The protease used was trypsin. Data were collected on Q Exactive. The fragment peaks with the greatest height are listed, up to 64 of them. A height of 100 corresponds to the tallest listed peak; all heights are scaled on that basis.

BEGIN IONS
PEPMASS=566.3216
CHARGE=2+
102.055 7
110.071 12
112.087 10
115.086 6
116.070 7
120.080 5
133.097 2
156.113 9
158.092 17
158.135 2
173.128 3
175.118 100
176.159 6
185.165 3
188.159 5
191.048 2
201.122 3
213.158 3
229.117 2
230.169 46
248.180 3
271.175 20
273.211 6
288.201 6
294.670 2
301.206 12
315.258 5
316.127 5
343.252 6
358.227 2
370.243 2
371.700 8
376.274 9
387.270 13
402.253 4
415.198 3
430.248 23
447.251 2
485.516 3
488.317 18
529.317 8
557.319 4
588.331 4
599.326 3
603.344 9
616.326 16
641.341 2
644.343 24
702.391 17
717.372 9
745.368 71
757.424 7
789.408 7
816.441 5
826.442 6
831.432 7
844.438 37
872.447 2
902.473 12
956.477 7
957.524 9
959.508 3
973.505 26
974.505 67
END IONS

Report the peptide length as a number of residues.
Its length is 7 residues.

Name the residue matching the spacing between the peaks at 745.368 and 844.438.
Measured gap 99.070 versus residue mass 99.068: a match to valine (V).

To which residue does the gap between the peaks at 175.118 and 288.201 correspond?
gap=113.083; residue=leucine or isoleucine (L/I); residue mass=113.084

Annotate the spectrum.
102.055 (imm E) | 112.087 (imm R-NH3) | 158.092 (y1-NH3) | 175.118 (y1) | 185.165 (int VL-CO) | 201.122 (int EV-CO) | 213.158 (int VL) | 229.117 (int EV) | 230.169 (intact tag) | 271.175 (y2-NH3) | 273.211 (a1) | 288.201 (y2) | 301.206 (b1) | 316.127 (int EW) | 370.243 (y3-NH3) | 387.270 (y3) | 402.253 (a2) | 415.198 (int WEV) | 430.248 (b2) | 557.319 (precursor-H2O^2) | 588.331 (a3) | 616.326 (b3) | 702.391 (y5) | 717.372 (a4) | 745.368 (b4) | 816.441 (a5) | 831.432 (y6) | 844.438 (b5) | 957.524 (b6)

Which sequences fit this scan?
[+229.1629]-AEWEVLR 0.99

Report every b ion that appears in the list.
b1, b2, b3, b4, b5 and b6.